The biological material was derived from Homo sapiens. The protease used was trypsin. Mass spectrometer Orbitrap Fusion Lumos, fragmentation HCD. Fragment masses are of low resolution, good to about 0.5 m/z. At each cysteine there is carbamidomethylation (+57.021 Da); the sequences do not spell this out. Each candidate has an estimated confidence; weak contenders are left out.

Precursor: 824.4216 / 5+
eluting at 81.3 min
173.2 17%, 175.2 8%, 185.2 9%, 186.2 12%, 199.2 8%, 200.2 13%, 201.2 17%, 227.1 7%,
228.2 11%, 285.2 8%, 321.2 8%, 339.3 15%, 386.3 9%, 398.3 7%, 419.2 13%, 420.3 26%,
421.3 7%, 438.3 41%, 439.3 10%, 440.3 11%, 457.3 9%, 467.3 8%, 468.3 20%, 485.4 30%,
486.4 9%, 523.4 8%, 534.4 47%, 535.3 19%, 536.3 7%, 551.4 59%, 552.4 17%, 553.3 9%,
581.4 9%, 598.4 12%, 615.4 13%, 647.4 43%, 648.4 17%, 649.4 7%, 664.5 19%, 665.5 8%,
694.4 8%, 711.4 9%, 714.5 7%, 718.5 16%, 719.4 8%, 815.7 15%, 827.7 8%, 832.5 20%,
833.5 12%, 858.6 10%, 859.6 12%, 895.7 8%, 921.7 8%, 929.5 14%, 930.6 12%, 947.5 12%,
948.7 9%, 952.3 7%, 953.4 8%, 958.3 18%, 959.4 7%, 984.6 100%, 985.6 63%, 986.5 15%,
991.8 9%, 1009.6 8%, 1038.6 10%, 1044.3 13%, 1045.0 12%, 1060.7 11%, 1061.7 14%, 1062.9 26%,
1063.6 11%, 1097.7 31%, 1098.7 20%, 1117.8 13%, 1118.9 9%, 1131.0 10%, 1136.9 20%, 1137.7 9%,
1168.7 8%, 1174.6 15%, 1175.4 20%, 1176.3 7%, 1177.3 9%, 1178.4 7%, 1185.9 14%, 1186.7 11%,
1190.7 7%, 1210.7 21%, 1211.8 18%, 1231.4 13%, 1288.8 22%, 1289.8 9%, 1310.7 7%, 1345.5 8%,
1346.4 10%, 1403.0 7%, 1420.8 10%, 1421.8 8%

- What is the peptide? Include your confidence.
  SLANVILGGYGTTSTAGGKPMEISGTHTEINLDNAIDMIR
Assignment confidence: 90%

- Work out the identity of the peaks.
  173.2 a2, 175.2 y1, 201.2 b2, 386.3 b4, 419.2 y3, 457.3 a5, 467.3 b5-H2O, 468.3 b5-NH3, 485.4 b5, 486.4 b5 isotope, 534.4 y4, 535.3 y4 isotope, 581.4 b6-NH3, 598.4 b6, 647.4 y5, 648.4 y5 isotope, 694.4 b7-NH3, 711.4 b7, 718.5 y6, 719.4 y6 isotope, 832.5 y7, 833.5 y7 isotope, 929.5 y8-H2O, 947.5 y8, 948.7 y8 isotope, 1060.7 y9, 1136.9 y33^3+ or y20^2+, 1174.6 y10, 1185.9 y21^2+

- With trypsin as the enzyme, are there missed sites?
  The peptide contains none.

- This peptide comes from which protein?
  NAD(P) transhydrogenase, mitochondrial (NNT, Q13423), residues 883 to 922.

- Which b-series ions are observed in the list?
  b2, b4, b5, b6 and b7.